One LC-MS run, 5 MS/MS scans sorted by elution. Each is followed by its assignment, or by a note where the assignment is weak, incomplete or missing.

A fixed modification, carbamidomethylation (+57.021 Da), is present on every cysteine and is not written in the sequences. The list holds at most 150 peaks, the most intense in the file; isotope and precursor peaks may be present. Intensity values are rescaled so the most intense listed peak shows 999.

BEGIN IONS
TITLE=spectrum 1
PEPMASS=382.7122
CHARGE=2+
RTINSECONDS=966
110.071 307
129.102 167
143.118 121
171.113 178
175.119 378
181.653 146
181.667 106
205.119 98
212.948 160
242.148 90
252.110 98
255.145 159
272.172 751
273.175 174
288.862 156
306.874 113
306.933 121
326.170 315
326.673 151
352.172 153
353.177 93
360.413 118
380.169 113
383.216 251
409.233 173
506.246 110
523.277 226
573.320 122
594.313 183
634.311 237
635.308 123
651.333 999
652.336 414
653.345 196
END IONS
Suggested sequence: LGANHPR [99%]
PTMs: none; Error: +1.2 ppm
Fragment ions: 175.12 y1 | 272.17 y2 | 409.23 y3 | 523.28 y4 | 594.31 y5 | 651.33 y6 | 326.17 y6++ | 171.11 b2 | 242.15 b3 | 255.15 y2-NH3 | 506.25 y4-NH3 | 634.31 y6-NH3 | 143.12 a2 | 252.11 internal NH | 380.17 internal GANH | 110.07 imm. H | 273.18 y2 isotope | 326.67 y6++ isotope | 652.34 y6 isotope | 653.35 y6 2nd isotope

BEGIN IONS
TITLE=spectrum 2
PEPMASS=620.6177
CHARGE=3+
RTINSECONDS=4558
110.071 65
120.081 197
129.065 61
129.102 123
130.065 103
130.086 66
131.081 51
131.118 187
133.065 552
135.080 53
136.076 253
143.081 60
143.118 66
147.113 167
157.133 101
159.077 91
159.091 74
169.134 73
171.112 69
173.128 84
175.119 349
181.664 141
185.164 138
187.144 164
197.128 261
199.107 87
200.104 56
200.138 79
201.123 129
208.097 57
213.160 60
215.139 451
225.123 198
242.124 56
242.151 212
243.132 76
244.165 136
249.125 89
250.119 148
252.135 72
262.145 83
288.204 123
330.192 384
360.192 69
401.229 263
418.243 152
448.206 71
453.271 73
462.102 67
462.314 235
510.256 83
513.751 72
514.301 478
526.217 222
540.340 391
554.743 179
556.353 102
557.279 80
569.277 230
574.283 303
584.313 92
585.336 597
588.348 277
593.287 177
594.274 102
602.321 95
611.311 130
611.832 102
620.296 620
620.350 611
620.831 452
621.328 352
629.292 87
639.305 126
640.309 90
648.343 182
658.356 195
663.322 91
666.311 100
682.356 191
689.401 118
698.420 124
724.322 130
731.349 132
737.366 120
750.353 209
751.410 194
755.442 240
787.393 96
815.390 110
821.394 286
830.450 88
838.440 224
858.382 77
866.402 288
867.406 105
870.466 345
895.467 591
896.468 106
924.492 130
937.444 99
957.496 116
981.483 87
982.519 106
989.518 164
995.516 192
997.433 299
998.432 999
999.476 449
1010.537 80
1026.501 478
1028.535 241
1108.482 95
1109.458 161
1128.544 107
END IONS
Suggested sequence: GLVHSGDAEAQAMAM(ox)AER [50%] or GLVHSGDAEAQAM(ox)AMAER [40%]
Same sequence; the site is what is uncertain.
Fragment ions, taking the likeliest candidate: 175.12 y1 | 724.32 y6 | 171.11 b2 | 666.31 b7 | 737.37 b8 | 866.40 b9 | 937.44 b10 | 731.35 y7-CH4SO | 143.12 a2 | 110.07 imm. H | 867.41 b9 isotope
Likely also present: ELEDGLAPELR (2+, m/z 621.32): 243.13 b2 | 288.20 y2 | 514.30 y4 | 585.34 y5 | 698.42 y6 | 755.44 y7 | 870.47 y8

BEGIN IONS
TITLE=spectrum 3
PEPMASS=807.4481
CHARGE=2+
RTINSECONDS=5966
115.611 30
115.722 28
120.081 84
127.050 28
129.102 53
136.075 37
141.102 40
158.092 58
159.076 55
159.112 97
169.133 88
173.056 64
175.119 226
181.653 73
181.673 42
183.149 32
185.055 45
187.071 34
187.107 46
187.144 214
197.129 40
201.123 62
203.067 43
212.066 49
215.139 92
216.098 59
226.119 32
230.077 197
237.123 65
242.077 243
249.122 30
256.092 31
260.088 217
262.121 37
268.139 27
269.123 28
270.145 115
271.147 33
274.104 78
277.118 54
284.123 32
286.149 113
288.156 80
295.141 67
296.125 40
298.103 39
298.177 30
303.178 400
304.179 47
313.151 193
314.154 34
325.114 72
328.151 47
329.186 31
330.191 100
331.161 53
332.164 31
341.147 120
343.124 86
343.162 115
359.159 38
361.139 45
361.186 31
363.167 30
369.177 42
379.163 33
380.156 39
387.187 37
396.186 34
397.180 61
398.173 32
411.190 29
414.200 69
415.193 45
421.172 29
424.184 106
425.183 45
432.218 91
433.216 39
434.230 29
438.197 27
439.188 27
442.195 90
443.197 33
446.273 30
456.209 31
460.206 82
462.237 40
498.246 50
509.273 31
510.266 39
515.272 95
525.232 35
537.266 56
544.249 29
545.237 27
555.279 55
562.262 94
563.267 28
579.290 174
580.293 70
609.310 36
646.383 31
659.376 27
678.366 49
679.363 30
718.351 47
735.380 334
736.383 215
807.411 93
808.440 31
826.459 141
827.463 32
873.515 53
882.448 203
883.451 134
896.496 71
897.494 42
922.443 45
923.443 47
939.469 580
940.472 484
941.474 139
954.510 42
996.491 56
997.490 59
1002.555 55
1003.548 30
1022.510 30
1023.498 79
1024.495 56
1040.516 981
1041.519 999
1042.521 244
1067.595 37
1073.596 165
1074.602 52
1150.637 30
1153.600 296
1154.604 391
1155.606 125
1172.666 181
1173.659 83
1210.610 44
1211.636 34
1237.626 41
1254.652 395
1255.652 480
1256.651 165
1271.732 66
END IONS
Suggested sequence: DNIVVAENLSIASLR [90%]
PTMs: none; Error: +2.0 ppm
Fragment ions: 175.12 y1 | 446.27 y4 | 646.38 y6 | 873.52 y8 | 1002.56 y9 | 1073.60 y10 | 1172.67 y11 | 1271.73 y12 | 230.08 b2 | 343.16 b3 | 158.09 y1-NH3 | 212.07 b2-H2O | 1074.60 y10 isotope
Likely also present: GDSVTITGFGVFEQR (2+, m/z 806.90): 173.06 b2 | 260.09 b3 | 303.18 y2 | 359.16 b4 | 432.22 y3 | 460.21 b5 | 579.29 y4 | 735.38 y6 | 882.45 y7 | 939.47 y8 | 1040.52 y9 | 1153.60 y10 | 1254.65 y11

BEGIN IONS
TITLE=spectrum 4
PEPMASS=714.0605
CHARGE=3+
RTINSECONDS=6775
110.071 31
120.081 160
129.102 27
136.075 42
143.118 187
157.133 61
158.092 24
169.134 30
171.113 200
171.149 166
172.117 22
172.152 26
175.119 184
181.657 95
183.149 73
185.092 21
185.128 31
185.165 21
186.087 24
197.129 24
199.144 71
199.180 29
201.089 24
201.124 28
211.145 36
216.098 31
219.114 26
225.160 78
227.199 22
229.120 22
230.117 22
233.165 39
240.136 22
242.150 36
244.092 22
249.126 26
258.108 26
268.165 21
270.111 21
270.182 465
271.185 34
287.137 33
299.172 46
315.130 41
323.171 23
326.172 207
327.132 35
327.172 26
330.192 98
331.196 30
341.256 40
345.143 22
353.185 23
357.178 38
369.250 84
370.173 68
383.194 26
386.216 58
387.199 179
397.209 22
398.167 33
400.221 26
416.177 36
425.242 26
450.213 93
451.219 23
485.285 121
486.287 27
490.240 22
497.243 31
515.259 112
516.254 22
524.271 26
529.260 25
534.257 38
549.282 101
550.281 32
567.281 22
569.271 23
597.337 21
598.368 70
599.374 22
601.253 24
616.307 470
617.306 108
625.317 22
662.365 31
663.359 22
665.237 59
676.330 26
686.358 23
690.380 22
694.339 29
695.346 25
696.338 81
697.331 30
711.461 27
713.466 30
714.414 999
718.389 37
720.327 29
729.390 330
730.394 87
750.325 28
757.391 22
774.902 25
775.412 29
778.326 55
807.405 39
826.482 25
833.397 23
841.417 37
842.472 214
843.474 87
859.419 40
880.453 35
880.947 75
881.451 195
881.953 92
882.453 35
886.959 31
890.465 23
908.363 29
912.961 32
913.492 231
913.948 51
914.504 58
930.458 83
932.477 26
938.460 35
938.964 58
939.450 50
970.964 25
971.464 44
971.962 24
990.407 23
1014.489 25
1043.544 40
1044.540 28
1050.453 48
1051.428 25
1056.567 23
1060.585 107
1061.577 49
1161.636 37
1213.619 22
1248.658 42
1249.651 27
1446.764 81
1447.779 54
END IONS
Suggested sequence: AVVVPLDPTSTFALITQPDR [99%]
PTMs: none; Error: +1.0 ppm
Fragment ions: 175.12 y1 | 387.20 y3 | 515.26 y4 | 616.31 y5 | 729.39 y6 | 842.47 y7 | 1060.59 y9 | 1161.64 y10 | 1248.66 y11 | 1446.76 y13 | 690.38 y19+++ | 171.11 b2 | 270.18 b3 | 369.25 b4 | 158.09 y1-NH3 | 370.17 y3-NH3 | 497.24 y4-H2O | 249.13 y4-H2O++ | 1043.54 y9-NH3 | 143.12 a2 | 341.26 a4 | 157.13 internal AL-CO | 169.13 internal VP-CO | 171.15 internal VV-CO | 183.15 internal PL-CO | 185.13 internal AL | 197.13 internal VP | 199.14 internal VV | 201.12 internal LD-CO | 211.15 internal PL | 219.11 internal FA | 229.12 internal LD | 326.17 internal PLD | 425.24 internal VPLD | 524.27 internal PLDPT | 534.26 internal PTSTF | 120.08 imm. F | 172.12 b2 isotope | 172.15 internal VV-CO isotope | 271.19 b3 isotope | 327.17 internal PLD isotope | 617.31 y5 isotope | 730.39 y6 isotope | 843.47 y7 isotope | 1044.54 y9-NH3 isotope | 1249.65 y11 isotope | 1447.78 y13 isotope

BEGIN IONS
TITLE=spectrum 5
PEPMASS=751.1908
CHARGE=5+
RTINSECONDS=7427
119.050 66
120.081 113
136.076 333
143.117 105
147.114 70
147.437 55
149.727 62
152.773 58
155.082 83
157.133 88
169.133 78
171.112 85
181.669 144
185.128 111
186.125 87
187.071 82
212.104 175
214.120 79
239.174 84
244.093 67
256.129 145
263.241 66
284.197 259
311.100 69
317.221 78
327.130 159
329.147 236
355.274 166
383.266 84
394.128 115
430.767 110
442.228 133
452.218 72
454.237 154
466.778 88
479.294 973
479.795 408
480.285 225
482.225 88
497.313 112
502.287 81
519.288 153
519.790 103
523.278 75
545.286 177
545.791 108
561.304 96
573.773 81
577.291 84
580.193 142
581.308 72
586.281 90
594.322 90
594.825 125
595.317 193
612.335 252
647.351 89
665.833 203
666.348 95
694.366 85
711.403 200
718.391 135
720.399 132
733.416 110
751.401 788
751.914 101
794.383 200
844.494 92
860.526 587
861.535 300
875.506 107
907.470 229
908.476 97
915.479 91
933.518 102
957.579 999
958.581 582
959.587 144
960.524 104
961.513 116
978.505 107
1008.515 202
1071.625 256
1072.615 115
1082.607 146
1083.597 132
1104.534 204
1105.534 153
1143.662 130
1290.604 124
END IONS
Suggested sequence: IGLVNDVYDDADQTLAAAHATAAEIAANPPLAVYGIK [90%]
PTMs: none; Error: +1.9 ppm
Fragment ions: 147.11 y1 | 317.22 y3 | 480.29 y4 | 860.53 y8 | 430.77 y8++ | 957.58 y9 | 479.29 y9++ | 1071.63 y10 | 171.11 b2 | 284.20 b3 | 383.27 b4 | 497.31 b5 | 612.34 b6 | 711.40 b7 | 1104.53 b10 | 1290.60 b12 | 594.32 b6-H2O | 595.32 b6-NH3 | 694.37 b7-NH3 | 143.12 a2 | 355.27 a4 | 157.13 internal LA-CO | 185.13 internal LA | 186.13 internal VN-CO | 187.07 internal DA | 212.10 internal NP | 214.12 internal VN | 244.09 internal DQ | 329.15 internal VND | 394.13 internal YDD | 442.23 internal LVND | 136.08 imm. Y | 479.80 y9++ isotope | 861.54 y8 isotope | 958.58 y9 isotope | 959.59 y9 2nd isotope | 1105.53 b10 isotope

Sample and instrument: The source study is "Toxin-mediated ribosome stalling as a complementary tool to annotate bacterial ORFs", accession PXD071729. The sample comes from Mycobacterium tuberculosis H37Rv. The study uses induction of the ribosome-stalling toxin VapC4 in Mycobacterium tuberculosis to find newly synthesized proteins and help annotate open reading frames. A vapC4 expression plasmid was induced (or not) with anhydrotetracycline in a parental strain and a vapBC4 deletion strain, and nascent proteins were labelled and enriched. Cultures induced with anhydrotetracycline 36 h, labelled with azidohomoalanine 12 h; newly synthesized proteins captured on alkyne click-chemistry resin, on-column trypsin digestion; label-free LC-MS/MS on Orbitrap Eclipse. Proteolytic enzyme: trypsin. Acquisition instrument: Orbitrap Eclipse.